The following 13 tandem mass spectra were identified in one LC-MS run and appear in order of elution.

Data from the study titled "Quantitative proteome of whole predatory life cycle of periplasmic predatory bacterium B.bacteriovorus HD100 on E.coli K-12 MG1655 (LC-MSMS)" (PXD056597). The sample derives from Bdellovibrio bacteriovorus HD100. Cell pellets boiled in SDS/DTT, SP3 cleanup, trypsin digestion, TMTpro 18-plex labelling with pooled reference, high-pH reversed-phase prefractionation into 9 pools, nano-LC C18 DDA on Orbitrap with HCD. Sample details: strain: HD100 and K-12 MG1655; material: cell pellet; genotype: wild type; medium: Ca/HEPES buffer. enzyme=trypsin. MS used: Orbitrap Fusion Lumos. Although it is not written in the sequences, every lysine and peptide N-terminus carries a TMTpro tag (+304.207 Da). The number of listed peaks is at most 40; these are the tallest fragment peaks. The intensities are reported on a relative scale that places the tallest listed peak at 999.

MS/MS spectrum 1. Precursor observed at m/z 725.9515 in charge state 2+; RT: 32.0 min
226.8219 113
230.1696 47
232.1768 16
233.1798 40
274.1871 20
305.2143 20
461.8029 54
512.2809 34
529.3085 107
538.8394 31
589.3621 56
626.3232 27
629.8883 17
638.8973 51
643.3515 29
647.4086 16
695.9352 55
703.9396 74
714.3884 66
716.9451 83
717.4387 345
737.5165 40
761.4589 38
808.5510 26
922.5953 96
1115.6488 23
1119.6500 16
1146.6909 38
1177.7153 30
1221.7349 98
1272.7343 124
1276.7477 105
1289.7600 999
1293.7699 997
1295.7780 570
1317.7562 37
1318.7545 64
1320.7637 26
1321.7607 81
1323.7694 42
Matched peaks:
m/z 274.1871: y2
m/z 305.2143: intact tag
m/z 512.2809: y5-17
m/z 529.3085: y5
m/z 538.8394: b5(2+)
m/z 589.3621: b6(2+)
m/z 626.3232: y6-17
m/z 629.8883: b7-18(2+)
m/z 638.8973: b7(2+)
m/z 643.3515: y6
m/z 714.3884: y7
m/z 716.9451: p-18(2+)
m/z 717.4387: p-17(2+)
m/z 737.5165: b1
m/z 808.5510: b2
m/z 922.5953: b3
m/z 1177.7153: b6
Best match: KANPGTVR
Assignment confidence: firm

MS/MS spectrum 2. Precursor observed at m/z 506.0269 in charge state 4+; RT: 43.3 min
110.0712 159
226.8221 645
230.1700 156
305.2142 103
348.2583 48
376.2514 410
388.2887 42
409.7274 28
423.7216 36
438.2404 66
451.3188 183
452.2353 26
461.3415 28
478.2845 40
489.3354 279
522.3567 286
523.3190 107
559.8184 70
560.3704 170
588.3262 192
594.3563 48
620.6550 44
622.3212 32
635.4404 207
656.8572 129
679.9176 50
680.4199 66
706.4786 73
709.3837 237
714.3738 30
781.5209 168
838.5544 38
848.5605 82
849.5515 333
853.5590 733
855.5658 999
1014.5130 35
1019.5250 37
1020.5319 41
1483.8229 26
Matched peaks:
m/z 110.0712: imm. H
m/z 305.2142: intact tag
m/z 348.2583: a1
m/z 376.2514: b1
m/z 423.7216: b5(2+)
m/z 438.2404: y8(3+)
m/z 452.2353: b6(2+)
m/z 478.2845: y5(2+)
m/z 523.3190: b2
m/z 559.8184: y6(2+)
m/z 588.3262: y7(2+)
m/z 594.3563: b3
m/z 656.8572: y8(2+)
m/z 709.3837: b4
m/z 714.3738: y9(2+)
Best match: AFADHGYKGQYR
Assignment confidence: firm

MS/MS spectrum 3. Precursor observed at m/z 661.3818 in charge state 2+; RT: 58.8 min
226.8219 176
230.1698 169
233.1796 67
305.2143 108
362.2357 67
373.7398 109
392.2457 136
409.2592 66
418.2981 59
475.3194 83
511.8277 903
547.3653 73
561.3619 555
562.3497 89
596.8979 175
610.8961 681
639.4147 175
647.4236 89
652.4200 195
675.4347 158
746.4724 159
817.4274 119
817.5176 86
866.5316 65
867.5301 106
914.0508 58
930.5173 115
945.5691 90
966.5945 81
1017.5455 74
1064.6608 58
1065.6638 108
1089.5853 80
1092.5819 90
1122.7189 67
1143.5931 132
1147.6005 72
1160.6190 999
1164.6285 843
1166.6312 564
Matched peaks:
m/z 305.2143: intact tag
m/z 392.2457: b1
m/z 562.3497: b3
m/z 675.4347: b4
m/z 746.4724: b5
m/z 817.4274: y8
m/z 817.5176: b6
m/z 930.5173: y9
m/z 945.5691: b7
Best match: SIGLAAQMAR
Assignment confidence: good

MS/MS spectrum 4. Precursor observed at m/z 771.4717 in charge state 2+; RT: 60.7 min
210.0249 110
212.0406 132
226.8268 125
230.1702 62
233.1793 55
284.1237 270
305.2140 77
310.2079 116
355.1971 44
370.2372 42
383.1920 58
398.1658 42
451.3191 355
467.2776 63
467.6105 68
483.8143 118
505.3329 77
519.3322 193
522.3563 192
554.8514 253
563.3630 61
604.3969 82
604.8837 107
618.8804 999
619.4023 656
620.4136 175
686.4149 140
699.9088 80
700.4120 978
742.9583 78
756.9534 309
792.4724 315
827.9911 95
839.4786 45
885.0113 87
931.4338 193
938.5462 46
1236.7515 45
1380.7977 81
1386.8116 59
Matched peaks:
m/z 305.2140: intact tag
m/z 451.3191: y1
m/z 505.3329: b2
m/z 604.3969: b3
m/z 839.4786: y5
m/z 938.5462: y6
Best match: SLVVVSSDK
Assignment confidence: good

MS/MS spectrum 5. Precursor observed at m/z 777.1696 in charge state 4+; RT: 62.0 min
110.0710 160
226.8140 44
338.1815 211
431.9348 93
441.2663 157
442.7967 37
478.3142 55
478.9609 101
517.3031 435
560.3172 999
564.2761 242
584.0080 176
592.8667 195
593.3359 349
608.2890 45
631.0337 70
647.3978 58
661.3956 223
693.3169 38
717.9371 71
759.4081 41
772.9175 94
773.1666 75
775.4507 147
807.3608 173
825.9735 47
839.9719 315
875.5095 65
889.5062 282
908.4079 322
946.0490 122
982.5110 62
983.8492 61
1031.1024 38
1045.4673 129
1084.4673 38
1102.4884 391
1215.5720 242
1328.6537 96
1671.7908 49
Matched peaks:
m/z 110.0710: imm. H
m/z 338.1815: y2
m/z 441.2663: b6(3+)
m/z 442.7967: b2(2+)
m/z 478.3142: b3(2+)
m/z 478.9609: b7(3+)
m/z 517.3031: b8(3+)
m/z 560.3172: b9(3+)
m/z 564.2761: y4
m/z 592.8667: b5(2+)
m/z 593.3359: b10(3+)
m/z 608.2890: y10(2+)
m/z 631.0337: b11(3+)
m/z 661.3956: b6(2+)
m/z 693.3169: y5
m/z 717.9371: b7(2+)
m/z 772.9175: p-17(4+)
m/z 773.1666: p-17(4+) M+1
m/z 775.4507: b8(2+)
m/z 807.3608: y6
m/z 839.9719: b9(2+)
m/z 889.5062: b10(2+)
m/z 908.4079: y7
m/z 946.0490: b11(2+)
m/z 1031.1024: b13(2+)
m/z 1045.4673: y8
m/z 1102.4884: y9
m/z 1215.5720: y10
m/z 1328.6537: y11
m/z 1671.7908: y14
Best match: KFAQTHIDEVIIGHTNEPEYR
Assignment confidence: firm

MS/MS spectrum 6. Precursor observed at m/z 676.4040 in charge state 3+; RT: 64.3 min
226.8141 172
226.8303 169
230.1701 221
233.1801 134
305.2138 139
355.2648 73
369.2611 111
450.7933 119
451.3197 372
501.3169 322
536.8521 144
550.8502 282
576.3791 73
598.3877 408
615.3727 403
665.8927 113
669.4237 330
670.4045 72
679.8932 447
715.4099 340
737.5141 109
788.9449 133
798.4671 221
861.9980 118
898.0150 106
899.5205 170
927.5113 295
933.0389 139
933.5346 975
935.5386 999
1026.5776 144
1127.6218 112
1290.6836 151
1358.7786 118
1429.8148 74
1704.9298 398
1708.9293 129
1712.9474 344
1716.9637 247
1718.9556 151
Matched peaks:
m/z 305.2138: intact tag
m/z 369.2611: b1(2+)
m/z 450.7933: b2(2+)
m/z 451.3197: y1
m/z 501.3169: b3(2+)
m/z 550.8502: b4(2+)
m/z 598.3877: y2
m/z 615.3727: b5(2+)
m/z 669.4237: y3
m/z 670.4045: p-18(3+)
m/z 679.8932: b6(2+)
m/z 715.4099: b7(2+)
m/z 737.5141: b1
m/z 788.9449: b8(2+)
m/z 798.4671: y4
m/z 927.5113: y5
m/z 1026.5776: y6
m/z 1127.6218: y7
m/z 1290.6836: y8
m/z 1358.7786: b6
m/z 1429.8148: b7
Best match: KYTVEEAFK
Assignment confidence: firm

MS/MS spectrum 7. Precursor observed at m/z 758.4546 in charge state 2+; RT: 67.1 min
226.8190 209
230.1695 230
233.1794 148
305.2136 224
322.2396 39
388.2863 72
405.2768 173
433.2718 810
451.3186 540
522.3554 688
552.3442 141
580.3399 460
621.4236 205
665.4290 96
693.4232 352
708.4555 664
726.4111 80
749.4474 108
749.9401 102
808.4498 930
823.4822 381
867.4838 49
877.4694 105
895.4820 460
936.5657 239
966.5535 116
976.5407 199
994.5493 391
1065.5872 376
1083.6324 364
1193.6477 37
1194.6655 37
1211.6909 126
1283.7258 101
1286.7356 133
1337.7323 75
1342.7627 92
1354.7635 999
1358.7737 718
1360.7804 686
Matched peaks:
m/z 305.2136: intact tag
m/z 405.2768: a1
m/z 433.2718: b1
m/z 451.3186: y1
m/z 522.3554: y2
m/z 552.3442: a2
m/z 580.3399: b2
m/z 621.4236: y3
m/z 665.4290: a3
m/z 693.4232: b3
m/z 708.4555: y4
m/z 749.4474: p-18(2+)
m/z 749.9401: p-17(2+)
m/z 808.4498: b4
m/z 823.4822: y5
m/z 867.4838: a5
m/z 877.4694: b5-18
m/z 895.4820: b5
m/z 936.5657: y6
m/z 966.5535: a6
m/z 976.5407: b6-18
m/z 994.5493: b6
m/z 1065.5872: b7
m/z 1083.6324: y7
Best match: QFLDSVAK
Assignment confidence: firm

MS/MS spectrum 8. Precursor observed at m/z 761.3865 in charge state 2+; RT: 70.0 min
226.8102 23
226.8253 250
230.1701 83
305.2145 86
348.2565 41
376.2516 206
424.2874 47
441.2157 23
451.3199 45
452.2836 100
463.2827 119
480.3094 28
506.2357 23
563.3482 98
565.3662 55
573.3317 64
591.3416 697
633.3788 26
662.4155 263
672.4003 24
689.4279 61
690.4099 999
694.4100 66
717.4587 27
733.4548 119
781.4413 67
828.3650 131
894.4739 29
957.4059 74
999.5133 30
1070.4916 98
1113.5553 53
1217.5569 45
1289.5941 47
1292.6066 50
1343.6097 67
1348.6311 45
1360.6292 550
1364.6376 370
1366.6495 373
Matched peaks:
m/z 305.2145: intact tag
m/z 424.2874: a1
m/z 452.2836: b1
m/z 506.2357: y4-17
m/z 565.3662: b2
m/z 694.4100: b3
m/z 781.4413: b4
m/z 828.3650: y7
m/z 894.4739: b5-18
m/z 957.4059: y8
m/z 999.5133: b6
m/z 1070.4916: y9
m/z 1113.5553: b7
Best match: FIESMSNYAR
Assignment confidence: good

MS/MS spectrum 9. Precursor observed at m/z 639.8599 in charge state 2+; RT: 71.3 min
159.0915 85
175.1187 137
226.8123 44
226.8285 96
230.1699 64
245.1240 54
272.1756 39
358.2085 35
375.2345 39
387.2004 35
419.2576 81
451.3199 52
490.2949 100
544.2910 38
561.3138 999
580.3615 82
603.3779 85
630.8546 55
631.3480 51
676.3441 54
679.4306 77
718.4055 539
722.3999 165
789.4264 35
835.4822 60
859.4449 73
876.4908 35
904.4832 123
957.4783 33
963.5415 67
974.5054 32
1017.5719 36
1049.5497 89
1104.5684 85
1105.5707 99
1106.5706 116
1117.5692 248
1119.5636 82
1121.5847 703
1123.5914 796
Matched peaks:
m/z 159.0915: imm. W
m/z 175.1187: y1
m/z 245.1240: y2-17
m/z 358.2085: y3-17
m/z 375.2345: y3
m/z 387.2004: int(WLS)
m/z 419.2576: b1
m/z 490.2949: b2
m/z 544.2910: y4-17
m/z 561.3138: y4
m/z 603.3779: b3
m/z 630.8546: p-18(2+)
m/z 631.3480: p-17(2+)
m/z 676.3441: y5
m/z 718.4055: b4
m/z 789.4264: y6
m/z 876.4908: a5
m/z 904.4832: b5
m/z 1017.5719: b6
Best match: NAIDWLSR
Assignment confidence: firm
Probably mixed in: TTASGLQYIVEK [z=3] - y1 451.3199, y2 580.3615, y3 679.4306, b5 722.3999, b6 835.4822, b7 963.5415

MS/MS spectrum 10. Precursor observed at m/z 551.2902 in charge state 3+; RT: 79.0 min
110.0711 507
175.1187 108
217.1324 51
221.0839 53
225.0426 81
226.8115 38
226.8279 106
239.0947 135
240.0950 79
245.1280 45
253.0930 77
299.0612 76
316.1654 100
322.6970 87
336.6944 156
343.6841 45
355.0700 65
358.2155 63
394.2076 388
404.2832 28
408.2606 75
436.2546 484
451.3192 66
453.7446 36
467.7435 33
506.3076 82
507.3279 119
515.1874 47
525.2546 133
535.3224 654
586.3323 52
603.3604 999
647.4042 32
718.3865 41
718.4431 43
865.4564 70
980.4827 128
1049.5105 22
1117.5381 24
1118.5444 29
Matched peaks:
m/z 110.0711: imm. H
m/z 175.1187: y1
m/z 217.1324: int(PF-28)
m/z 245.1280: int(PF)
m/z 253.0930: int(HD)
m/z 316.1654: int(PFA)
m/z 336.6944: b3(2+)
m/z 394.2076: b4(2+)
m/z 408.2606: a1
m/z 436.2546: b1
m/z 467.7435: b5(2+)
m/z 506.3076: y4
m/z 507.3279: a2
m/z 515.1874: int(HDFD)
m/z 525.2546: b6(2+)
m/z 535.3224: b2
m/z 586.3323: y5-17
m/z 603.3604: y5
m/z 718.3865: y6
m/z 865.4564: y7
m/z 980.4827: y8
m/z 1049.5105: b6
m/z 1117.5381: y9
m/z 1118.5444: y9 M+1
Best match: MVHDFDPFALR
Assignment confidence: firm

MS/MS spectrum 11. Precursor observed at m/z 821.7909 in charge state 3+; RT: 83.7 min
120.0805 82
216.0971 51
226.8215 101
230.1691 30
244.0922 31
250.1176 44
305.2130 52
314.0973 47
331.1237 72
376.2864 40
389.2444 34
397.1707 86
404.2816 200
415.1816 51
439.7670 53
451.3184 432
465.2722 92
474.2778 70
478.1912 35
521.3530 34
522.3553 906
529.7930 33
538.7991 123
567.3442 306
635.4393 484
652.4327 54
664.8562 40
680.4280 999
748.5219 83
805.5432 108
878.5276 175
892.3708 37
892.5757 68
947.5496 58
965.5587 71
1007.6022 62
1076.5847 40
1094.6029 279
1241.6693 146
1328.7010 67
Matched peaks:
m/z 120.0805: imm. F
m/z 216.0971: int(SQ)
m/z 244.0922: int(QD)
m/z 305.2130: intact tag
m/z 331.1237: int(SQD)
m/z 376.2864: a1
m/z 404.2816: b1
m/z 415.1816: int(PTSE)
m/z 451.3184: y1
m/z 478.1912: int(FSQD)
m/z 522.3553: y2
m/z 567.3442: b2
m/z 635.4393: y3
m/z 652.4327: a3
m/z 680.4280: b3
m/z 748.5219: y4
m/z 805.5432: y5
m/z 878.5276: b5
m/z 892.5757: y6
m/z 947.5496: b6-18
m/z 965.5587: b6
m/z 1007.6022: y7
m/z 1076.5847: b7-18
m/z 1094.6029: b7
m/z 1241.6693: b8
m/z 1328.7010: b9
Best match: VYLPTSEFSQDSGLIAK
Assignment confidence: firm

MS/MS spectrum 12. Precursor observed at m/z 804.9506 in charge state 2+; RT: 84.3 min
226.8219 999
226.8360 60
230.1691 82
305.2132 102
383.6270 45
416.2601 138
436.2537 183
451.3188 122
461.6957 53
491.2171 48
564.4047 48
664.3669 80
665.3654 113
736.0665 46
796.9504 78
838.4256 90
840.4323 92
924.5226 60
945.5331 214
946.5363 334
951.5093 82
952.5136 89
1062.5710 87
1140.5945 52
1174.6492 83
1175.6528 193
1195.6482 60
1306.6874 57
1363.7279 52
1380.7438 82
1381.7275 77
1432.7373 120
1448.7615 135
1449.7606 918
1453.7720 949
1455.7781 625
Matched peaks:
m/z 305.2132: intact tag
m/z 416.2601: y3
m/z 436.2537: b1
m/z 664.3669: b3
m/z 838.4256: b5
m/z 945.5331: y8
m/z 951.5093: b6
m/z 952.5136: b6 M+1
Best match: MLDSSLLEQLR
Assignment confidence: good

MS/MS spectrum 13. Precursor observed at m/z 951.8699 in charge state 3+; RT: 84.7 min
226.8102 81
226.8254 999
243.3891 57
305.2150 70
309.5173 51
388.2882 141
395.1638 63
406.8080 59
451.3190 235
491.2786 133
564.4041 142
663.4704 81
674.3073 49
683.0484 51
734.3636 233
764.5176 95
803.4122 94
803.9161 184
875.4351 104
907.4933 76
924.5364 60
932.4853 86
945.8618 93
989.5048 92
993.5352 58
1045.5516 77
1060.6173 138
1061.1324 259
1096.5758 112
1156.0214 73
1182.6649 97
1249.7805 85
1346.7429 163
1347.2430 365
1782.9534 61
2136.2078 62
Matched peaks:
m/z 305.2150: intact tag
m/z 451.3190: y1
m/z 491.2786: b2
m/z 564.4041: y2
m/z 663.4704: y3
m/z 734.3636: b4
m/z 764.5176: y4
m/z 803.4122: b12(2+)
m/z 875.4351: b14(2+)
m/z 945.8618: p-18(3+)
m/z 1045.5516: b18(2+)
m/z 1060.6173: y18(2+)
Best match: ADQDSRPIGVFDSGIGGLTVLK
Assignment confidence: good